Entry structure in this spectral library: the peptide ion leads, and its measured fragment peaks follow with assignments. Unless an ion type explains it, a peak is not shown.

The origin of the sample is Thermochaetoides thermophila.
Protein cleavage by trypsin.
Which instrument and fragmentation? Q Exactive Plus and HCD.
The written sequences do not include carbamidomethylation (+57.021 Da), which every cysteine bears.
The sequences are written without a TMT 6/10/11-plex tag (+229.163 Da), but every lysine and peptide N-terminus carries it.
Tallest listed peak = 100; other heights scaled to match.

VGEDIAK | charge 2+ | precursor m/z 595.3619
MZ 230.170 INT 82 [whole tag]
MZ 301.243 INT 29 [a1]
MZ 329.238 INT 43 [b1]
MZ 376.275 INT 33 [y1]
MZ 386.259 INT 9 [b2]
MZ 447.312 INT 30 [y2]
MZ 487.308 INT 6 [a3]
MZ 515.302 INT 20 [b3]
MZ 560.396 INT 69 [y3]
MZ 586.357 INT 17 [prec-H2O++]
MZ 630.328 INT 100 [b4]
MZ 657.414 INT 3 [y4-H2O]
MZ 675.422 INT 27 [y4]
MZ 743.413 INT 23 [b5]
MZ 786.458 INT 4 [y5-H2O]
MZ 804.467 INT 8 [y5]
MZ 814.448 INT 22 [b6]
MZ 861.487 INT 76 [y6]
Match confidence: confident, 99%

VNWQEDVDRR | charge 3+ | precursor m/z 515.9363
MZ 101.071 INT 3 [immonium Q]
MZ 112.087 INT 7 [immonium R-NH3]
MZ 159.091 INT 24 [immonium W]
MZ 166.113 INT 100 [y2++]
MZ 175.119 INT 25 [y1]
MZ 230.170 INT 12 [whole tag]
MZ 273.161 INT 43 [y4++]
MZ 301.243 INT 5 [a1]
MZ 314.193 INT 7 [y2-NH3]
MZ 329.238 INT 12 [b1]
MZ 330.674 INT 12 [y5++]
MZ 331.219 INT 11 [y2]
MZ 395.195 INT 3 [y6++]
MZ 415.285 INT 3 [a2]
MZ 429.219 INT 9 [y3-NH3]
MZ 443.281 INT 46 [b2]
MZ 446.247 INT 3 [y3]
MZ 509.933 INT 7 [prec-H2O+++]
MZ 510.263 INT 19 [prec-NH3+++]
MZ 527.304 INT 3 [y4-H2O]
MZ 528.287 INT 5 [y4-NH3]
MZ 545.316 INT 3 [y4]
MZ 552.264 INT 3 [y8++]
MZ 600.773 INT 3 [y9-NH3++]
MZ 601.365 INT 10 [a3]
MZ 609.286 INT 8 [y9++]
MZ 629.361 INT 19 [b3]
MZ 643.315 INT 9 [y5-NH3]
MZ 660.343 INT 3 [y5]
MZ 686.339 INT 6 [b9++]
MZ 729.425 INT 3 [a4]
MZ 757.419 INT 9 [b4]
MZ 771.374 INT 3 [y6-H2O]
MZ 772.359 INT 11 [y6-NH3]
MZ 789.383 INT 3 [y6]
MZ 886.463 INT 5 [b5]
MZ 900.417 INT 3 [y7-NH3]
MZ 1001.489 INT 14 [b6]
MZ 1215.584 INT 14 [b8]
Match confidence: confident, 99%

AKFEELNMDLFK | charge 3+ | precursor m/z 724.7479
MZ 120.080 INT 31 [immonium F]
MZ 230.170 INT 47 [whole tag]
MZ 329.735 INT 5 [b2++]
MZ 376.275 INT 39 [y1]
MZ 403.269 INT 5 [b3++]
MZ 467.790 INT 23 [b4++]
MZ 523.343 INT 53 [y2]
MZ 532.311 INT 66 [b5++]
MZ 588.854 INT 33 [b6++]
MZ 636.427 INT 54 [y3]
MZ 645.875 INT 75 [b7++]
MZ 711.396 INT 19 [b8++]
MZ 718.744 INT 20 [prec-H2O+++]
MZ 719.075 INT 62 [prec-NH3+++]
MZ 751.454 INT 43 [y4]
MZ 760.396 INT 9 [b9-NH3++]
MZ 768.909 INT 100 [b9++]
MZ 825.451 INT 21 [b10++]
MZ 882.494 INT 23 [y5]
MZ 898.986 INT 6 [b11++]
MZ 996.537 INT 19 [y6]
MZ 1063.618 INT 10 [b5]
MZ 1109.617 INT 9 [y7]
Match confidence: confident, 99%

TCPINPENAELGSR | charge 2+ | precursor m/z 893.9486
MZ 158.091 INT 9 [y1-NH3]
MZ 175.118 INT 21 [y1]
MZ 230.170 INT 56 [whole tag]
MZ 302.145 INT 8 [y3-NH3]
MZ 303.222 INT 18 [a1]
MZ 319.171 INT 8 [y3]
MZ 331.217 INT 49 [b1]
MZ 415.230 INT 9 [y4-NH3]
MZ 432.256 INT 33 [y4]
MZ 463.252 INT 33 [a2]
MZ 473.237 INT 8 [b2-H2O]
MZ 491.247 INT 74 [b2]
MZ 541.224 INT 9 [int PENAE]
MZ 588.299 INT 9 [b3]
MZ 632.336 INT 12 [y6]
MZ 673.389 INT 21 [a4]
MZ 701.383 INT 37 [b4]
MZ 728.842 INT 9 [y13++]
MZ 746.376 INT 33 [y7]
MZ 787.433 INT 16 [a5]
MZ 815.427 INT 87 [b5]
MZ 884.944 INT 47 [prec-H2O++]
MZ 885.441 INT 78 [prec-NH3++]
MZ 972.473 INT 91 [y9]
MZ 1041.522 INT 22 [b7]
MZ 1069.490 INT 15 [y10-NH3]
MZ 1086.512 INT 40 [y10]
MZ 1155.564 INT 8 [b8]
MZ 1199.608 INT 14 [y11]
MZ 1226.600 INT 12 [b9]
MZ 1296.652 INT 100 [y12]
MZ 1355.636 INT 23 [b10]
MZ 1456.682 INT 40 [y13]
Match confidence: confident, 99%